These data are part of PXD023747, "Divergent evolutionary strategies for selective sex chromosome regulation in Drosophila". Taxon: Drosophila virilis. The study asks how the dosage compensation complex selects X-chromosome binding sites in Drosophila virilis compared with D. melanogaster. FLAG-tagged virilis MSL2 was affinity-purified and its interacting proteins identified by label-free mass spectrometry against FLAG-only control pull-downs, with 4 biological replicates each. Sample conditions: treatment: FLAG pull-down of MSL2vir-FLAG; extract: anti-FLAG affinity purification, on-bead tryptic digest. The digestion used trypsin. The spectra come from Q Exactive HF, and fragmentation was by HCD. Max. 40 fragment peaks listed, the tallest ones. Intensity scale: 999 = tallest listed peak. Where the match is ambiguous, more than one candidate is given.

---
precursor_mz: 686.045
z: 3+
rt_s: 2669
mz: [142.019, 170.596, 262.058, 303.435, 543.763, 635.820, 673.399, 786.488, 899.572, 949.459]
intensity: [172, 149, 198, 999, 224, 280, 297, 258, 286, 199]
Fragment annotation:
m/z 673.399: y6
m/z 786.488: y7 +L
m/z 899.572: y8 +I
m/z 949.459: b8
m/z 543.763: b9^2 +H
m/z 635.820: b11^2 +AI
What it could be:
1. GLRNQHENHAILKIEGAR: good
Modifications: none; Share of listed intensity explained: 50%; Bond coverage: 5 of 17; Protein match: Large ribosomal subunit protein eL33 (Dvir\GJ24565, B4LZC4); Position in protein: 64-81; Neutral mass: 2055.113 Da; Residues the ladder does not order: G1-N8, K13-R18